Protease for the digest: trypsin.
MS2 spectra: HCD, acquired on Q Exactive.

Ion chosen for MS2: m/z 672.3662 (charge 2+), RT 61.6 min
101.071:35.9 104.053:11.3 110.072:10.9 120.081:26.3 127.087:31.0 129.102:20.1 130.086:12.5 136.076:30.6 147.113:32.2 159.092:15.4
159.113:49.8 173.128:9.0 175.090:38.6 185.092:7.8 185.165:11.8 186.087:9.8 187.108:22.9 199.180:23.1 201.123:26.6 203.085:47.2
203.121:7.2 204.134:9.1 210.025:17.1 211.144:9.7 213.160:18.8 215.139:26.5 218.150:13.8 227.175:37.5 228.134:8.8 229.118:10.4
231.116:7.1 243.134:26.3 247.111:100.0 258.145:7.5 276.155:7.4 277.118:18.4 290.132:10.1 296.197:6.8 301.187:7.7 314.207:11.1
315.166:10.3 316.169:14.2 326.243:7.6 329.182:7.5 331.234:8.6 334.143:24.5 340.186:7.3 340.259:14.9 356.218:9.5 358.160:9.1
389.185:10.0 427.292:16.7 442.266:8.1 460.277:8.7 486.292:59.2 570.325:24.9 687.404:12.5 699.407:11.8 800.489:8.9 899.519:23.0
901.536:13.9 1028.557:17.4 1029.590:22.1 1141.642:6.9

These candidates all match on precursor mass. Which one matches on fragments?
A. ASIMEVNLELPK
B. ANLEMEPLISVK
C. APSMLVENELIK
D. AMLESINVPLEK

D, which is AMLESINVPLEK. Matched b and y ions by option: 2 for A, 2 for B, 1 for C and 9 for D.

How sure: confident
Peaks accounted for:
y4 486.292
b2 203.085
a2 175.090
y1 147.113
y8 899.519
y1-H2O 129.102
y9 1028.557
b3 316.169
y1-NH3 130.086
y6 699.407
Imm-M 104.053
y2-H2O 258.145
y2 276.155
internal PLE 340.186
y10 1141.642
Further peaks fit a co-eluting peptide: SVQGATLENILAK [z=2] - b2 187.108, y2 218.150, b3 315.166, y3 331.234, y6 687.404, y7 800.489, y8 901.536, y10 1029.590